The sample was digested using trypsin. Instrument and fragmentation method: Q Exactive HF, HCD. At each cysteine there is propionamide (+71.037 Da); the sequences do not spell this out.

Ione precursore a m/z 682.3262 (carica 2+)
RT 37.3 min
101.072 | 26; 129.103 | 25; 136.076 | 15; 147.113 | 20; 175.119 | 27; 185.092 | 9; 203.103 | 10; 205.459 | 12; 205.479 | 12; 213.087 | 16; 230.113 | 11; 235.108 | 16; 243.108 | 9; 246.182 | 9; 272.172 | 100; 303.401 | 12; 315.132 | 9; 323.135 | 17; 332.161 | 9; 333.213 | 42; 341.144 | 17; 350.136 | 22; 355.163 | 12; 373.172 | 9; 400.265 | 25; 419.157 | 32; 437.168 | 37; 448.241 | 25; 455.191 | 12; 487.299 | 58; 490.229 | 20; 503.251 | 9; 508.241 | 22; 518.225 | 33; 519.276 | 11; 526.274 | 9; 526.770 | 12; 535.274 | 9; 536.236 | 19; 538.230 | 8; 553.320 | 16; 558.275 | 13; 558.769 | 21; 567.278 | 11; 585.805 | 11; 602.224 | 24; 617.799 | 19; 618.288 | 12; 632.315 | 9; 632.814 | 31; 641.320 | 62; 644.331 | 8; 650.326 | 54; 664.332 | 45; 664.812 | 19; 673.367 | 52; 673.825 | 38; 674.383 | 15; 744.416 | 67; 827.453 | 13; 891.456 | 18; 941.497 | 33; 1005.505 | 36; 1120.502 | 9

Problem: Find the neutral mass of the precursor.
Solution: Taking the proton mass 1.00728 off the m/z and then multiplying by 2 gives 1362.638 Da.

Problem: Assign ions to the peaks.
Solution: 175.119 y1 +R, 272.172 y2 +P, 400.265 y3 +K, 487.299 y4 +S, 673.367 y5 +W, 744.416 y6 +A, 891.456 y7 +M(ox), 1005.505 y8 +N, 503.251 y8^2, 567.278 y9^2 +Q, 617.799 y10^2 +T, 827.453 y7-CH4SO, 941.497 y8-CH4SO, 558.275 y9-H2O^2, 558.769 y9-NH3^2, 585.805 y10-CH4SO^2, 213.087 b2-H2O, 341.144 b3-H2O, 455.191 b4-H2O, 602.224 b5-H2O, 538.230 b9-NH3^2, 203.103 a2, 650.326 precursor-CH4SO^2, 673.825 precursor-NH3^2, 230.113 int TQ, 243.108 int QN, 101.072 imm. Q

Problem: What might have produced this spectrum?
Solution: ETQNM(ox)AWSKPR (very high, 99%)